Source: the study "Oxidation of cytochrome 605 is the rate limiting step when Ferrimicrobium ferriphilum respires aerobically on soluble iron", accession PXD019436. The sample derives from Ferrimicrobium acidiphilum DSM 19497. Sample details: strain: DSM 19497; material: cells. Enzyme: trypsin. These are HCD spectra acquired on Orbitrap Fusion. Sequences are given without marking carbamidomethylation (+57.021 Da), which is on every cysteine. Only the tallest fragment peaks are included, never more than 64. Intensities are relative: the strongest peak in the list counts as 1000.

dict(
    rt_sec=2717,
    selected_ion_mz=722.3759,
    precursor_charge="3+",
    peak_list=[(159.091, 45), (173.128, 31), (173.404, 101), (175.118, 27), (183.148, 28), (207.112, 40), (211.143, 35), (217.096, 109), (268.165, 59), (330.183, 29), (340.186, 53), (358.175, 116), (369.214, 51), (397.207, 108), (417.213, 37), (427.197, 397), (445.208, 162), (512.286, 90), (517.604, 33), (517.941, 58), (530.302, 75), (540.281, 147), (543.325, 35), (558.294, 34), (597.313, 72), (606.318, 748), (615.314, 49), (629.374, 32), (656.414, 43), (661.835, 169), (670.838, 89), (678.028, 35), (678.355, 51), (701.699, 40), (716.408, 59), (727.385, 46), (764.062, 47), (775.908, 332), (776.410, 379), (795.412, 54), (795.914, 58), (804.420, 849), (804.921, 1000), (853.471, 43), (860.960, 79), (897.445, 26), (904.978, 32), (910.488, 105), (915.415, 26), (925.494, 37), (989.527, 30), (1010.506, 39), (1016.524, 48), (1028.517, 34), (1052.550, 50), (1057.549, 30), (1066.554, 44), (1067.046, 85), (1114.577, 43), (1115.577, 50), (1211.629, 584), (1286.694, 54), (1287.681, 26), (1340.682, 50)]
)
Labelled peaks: 175.118 [y1], 530.302 [y5], 629.374 [y6], 716.408 [y7], 853.471 [y8], 910.488 [y9], 1057.549 [y10], 1114.577 [y11], 1211.629 [y12], 606.318 [y12++], 1340.682 [y13], 670.838 [y13++], 727.385 [y14++], 775.908 [y15++], 804.420 [y16++], 860.960 [y17++], 358.175 [b3], 445.208 [b4], 558.294 [b5], 615.314 [b6], 661.835 [y13-H2O++], 795.412 [y16-H2O++], 795.914 [y16-NH3++], 427.197 [b4-H2O], 540.281 [b5-H2O], 330.183 [a3], 417.213 [a4], 183.148 [internal PL-CO], 211.143 [internal PL], 268.165 [internal IGP], 340.186 [internal PLE], 397.207 [internal GPLE], 776.410 [y15++ M+1], 804.921 [y16++ M+1], 1115.577 [y11 M+1]
Matches:
* (pyro)-QVFSIGPLEPGFGHSVGNALR (prob. 99%)
Modifications: cyclisation to pyroglutamate on the N-terminus
Elemental formula: C99H149N27O28
Calculated mass: 2164.1065 Da
Precursor mass error: -0.3 ppm
Backbone bonds with an ion: 15 of 20
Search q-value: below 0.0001
Organism: Ferrimicrobium acidiphilum
Stretches of unproven order: Q1-F3, G17-L20